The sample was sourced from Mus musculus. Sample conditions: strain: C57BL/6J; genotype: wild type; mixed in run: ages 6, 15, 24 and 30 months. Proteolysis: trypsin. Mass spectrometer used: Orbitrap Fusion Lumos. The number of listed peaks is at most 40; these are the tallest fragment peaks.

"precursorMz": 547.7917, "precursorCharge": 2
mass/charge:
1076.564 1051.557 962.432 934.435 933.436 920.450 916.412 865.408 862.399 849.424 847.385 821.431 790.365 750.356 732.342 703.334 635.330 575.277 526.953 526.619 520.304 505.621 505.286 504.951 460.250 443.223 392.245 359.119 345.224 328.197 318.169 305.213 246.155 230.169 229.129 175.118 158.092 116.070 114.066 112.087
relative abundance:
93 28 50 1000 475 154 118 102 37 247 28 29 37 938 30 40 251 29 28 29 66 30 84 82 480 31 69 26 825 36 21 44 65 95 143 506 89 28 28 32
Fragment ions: imm(R-NH3) 112.087, y1-NH3 158.092, y1 175.118, y2-NH3 229.129, y2 246.155, tag ion 305.213, y3-NH3 328.197, y3 345.224, int. QDD 359.119, b1 392.245, y4-NH3 443.223, y4 460.250, b2 520.304, y5 575.277, b3 635.330, y6 703.334, b4-H2O 732.342, b4 750.356, a5 821.431, b5 849.424
Putative IDs:
- (+304.21)-SQDDVAR | confident
Precursor error: +0.0 ppm | Share of listed intensity explained: 61% | Bonds covered: 6 of 6 | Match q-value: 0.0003 | Protein's organism: Mus musculus | Measured neutral mass: 1093.569 Da